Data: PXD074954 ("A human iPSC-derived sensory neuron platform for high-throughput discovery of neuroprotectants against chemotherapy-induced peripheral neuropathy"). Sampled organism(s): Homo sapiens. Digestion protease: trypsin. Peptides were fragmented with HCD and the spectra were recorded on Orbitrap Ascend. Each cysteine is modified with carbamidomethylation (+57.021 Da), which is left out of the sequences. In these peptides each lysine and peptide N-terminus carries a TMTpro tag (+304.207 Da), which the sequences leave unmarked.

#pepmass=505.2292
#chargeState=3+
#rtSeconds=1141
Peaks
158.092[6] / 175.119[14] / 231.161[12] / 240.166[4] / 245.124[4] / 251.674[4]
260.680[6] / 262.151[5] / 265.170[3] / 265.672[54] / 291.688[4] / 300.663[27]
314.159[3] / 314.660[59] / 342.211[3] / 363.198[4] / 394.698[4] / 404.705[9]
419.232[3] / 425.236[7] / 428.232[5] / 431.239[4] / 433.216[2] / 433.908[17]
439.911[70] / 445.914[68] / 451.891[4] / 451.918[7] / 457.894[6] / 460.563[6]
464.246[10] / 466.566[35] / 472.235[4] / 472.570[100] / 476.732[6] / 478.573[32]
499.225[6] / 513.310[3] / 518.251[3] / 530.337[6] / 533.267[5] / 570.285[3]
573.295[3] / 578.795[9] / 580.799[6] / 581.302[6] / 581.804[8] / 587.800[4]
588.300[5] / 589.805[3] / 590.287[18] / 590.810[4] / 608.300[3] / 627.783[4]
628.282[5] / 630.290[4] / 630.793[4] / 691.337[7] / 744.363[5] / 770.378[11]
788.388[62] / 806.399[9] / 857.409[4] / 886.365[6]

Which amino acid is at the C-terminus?
That is arginine (R).

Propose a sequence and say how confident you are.
RS[Phospho]PT[Phospho]GSTTSR - 85% / RS[Phospho]PTGS[Phospho]TTSR - 10%

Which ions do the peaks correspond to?
158.092 → y1-NH3+
175.119 → y1+
231.161 → b1++
245.124 → y2-NH3+
262.151 → y2+
265.672 → b2-H3PO4++
314.660 → b2++
363.198 → y3+
394.698 → y8-H3PO4++
404.705 → b4-H3PO4++
433.216 → b5-H3PO4++
464.246 → y4+
472.570 → precursor-H3PO4+++
476.732 → b6-H3PO4++
499.225 → precursor-H2O+++
530.337 → b2-H3PO4+
533.267 → y5-H2O+
590.287 → y6-H2O+
608.300 → y6+
691.337 → y7-H3PO4+
788.388 → y8-H3PO4+
886.365 → y8+

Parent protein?
CLIP-associating protein 1 (CLASP1, Q7Z460), residues 571 to 580.

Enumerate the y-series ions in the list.
y1, y2, y3, y4, y6 and y8.